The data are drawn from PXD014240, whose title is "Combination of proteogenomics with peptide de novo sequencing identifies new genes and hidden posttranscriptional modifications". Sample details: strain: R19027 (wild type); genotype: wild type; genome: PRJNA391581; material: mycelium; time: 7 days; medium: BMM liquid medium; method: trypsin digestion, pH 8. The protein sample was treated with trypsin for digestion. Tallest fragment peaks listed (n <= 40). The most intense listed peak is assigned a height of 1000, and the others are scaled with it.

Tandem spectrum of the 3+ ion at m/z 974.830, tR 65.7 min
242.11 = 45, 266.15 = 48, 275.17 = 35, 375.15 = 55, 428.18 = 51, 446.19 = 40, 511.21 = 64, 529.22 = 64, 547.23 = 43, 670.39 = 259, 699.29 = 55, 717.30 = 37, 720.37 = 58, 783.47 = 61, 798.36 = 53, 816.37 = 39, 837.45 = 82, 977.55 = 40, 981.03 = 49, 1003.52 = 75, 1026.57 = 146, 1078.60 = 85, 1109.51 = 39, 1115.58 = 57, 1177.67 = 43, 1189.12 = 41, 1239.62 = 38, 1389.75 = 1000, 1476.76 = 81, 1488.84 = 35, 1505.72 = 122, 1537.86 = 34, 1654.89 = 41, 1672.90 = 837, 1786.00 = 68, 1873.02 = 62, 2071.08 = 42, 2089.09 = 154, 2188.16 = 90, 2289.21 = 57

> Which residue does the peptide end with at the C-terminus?
It is lysine (K).

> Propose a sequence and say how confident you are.
* STAN(+0.98)ATSTVESSLPSVPDVTGHLPQAVQK, secure, 99%

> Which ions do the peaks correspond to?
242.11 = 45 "b3-H2O+", 266.15 = 48 "?", 275.17 = 35 "y2+", 375.15 = 55 "b4+", 428.18 = 51 "b5-H2O+", 446.19 = 40 "b5+", 511.21 = 64 "?", 529.22 = 64 "b6-H2O+", 547.23 = 43 "b6+", 670.39 = 259 "y6+", 699.29 = 55 "?", 717.30 = 37 "b8-H2O+", 720.37 = 58 "?", 783.47 = 61 "y7+", 798.36 = 53 "?", 816.37 = 39 "b9-H2O+", 837.45 = 82 "?", 977.55 = 40 "y9+", 981.03 = 49 "?", 1003.52 = 75 "?", 1026.57 = 146 "?", 1078.60 = 85 "y10+", 1109.51 = 39 "?", 1115.58 = 57 "?", 1177.67 = 43 "y11+", 1189.12 = 41 "?", 1239.62 = 38 "?", 1389.75 = 1000 "y13+", 1476.76 = 81 "?", 1488.84 = 35 "?", 1505.72 = 122 "?", 1537.86 = 34 "?", 1654.89 = 41 "y16-H2O+", 1672.90 = 837 "y16+", 1786.00 = 68 "y17+", 1873.02 = 62 "y18+", 2071.08 = 42 "y20-H2O+", 2089.09 = 154 "y20+", 2188.16 = 90 "y21+", 2289.21 = 57 "y22+"

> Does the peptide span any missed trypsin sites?
Zero.

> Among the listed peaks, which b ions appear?
b4, b5 and b6.

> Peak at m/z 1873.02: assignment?
That's y18+ at m/z 1873.02, in other words the last 18 residues (SLPSVPDVTGHLPQAVQK), charge 1+.